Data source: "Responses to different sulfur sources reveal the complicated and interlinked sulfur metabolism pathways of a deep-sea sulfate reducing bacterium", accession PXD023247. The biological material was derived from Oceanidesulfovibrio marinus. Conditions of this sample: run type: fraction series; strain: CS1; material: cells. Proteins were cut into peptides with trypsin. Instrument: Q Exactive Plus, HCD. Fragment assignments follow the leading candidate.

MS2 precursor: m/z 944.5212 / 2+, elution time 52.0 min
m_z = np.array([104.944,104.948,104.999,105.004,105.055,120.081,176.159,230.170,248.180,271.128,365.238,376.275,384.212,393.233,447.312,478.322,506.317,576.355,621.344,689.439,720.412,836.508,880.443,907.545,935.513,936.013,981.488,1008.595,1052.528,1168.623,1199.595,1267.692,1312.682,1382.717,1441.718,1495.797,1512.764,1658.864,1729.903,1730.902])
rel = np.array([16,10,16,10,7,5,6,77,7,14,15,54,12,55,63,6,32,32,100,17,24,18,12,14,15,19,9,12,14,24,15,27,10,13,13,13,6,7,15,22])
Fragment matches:
120.081: Imm-F
230.170: intact tag
365.238: a1
376.275: y1
393.233: b1
447.312: y2
478.322: a2
506.317: b2
576.355: y3
621.344: b3
689.439: y4
720.412: b4
836.508: y5
880.443: b5
907.545: y6
935.513: p-H2O++
936.013: p-NH3++
981.488: b6
1008.595: y7
1052.528: b7
1168.623: y8
1199.595: b8
1267.692: y9
1312.682: b9
1382.717: y10
1441.718: b10
1495.797: y11
1512.764: b11
Peptide: [TMT6plex]-YLDVC[Carbamidomethyl]TAFLEAK[TMT6plex]
Posterior probability: 99%
Lower-ranked matches: none in contention
Mods: a TMT 6/10/11-plex tag on the N-terminus, carbamidomethylation on C5 and a TMT 6/10/11-plex tag on K12
Formula: C81[13C]8H140N16[15N]2O24S
Calculated mass: 1887.0218 Da
Backbone bonds with an ion: 11 of 11
Source protein: Pyruvate:ferredoxin oxidoreductase (nifJ, A0ABX6NC80)
Measured neutral mass: 1887.028 Da
Order not fixed by the main ion series: none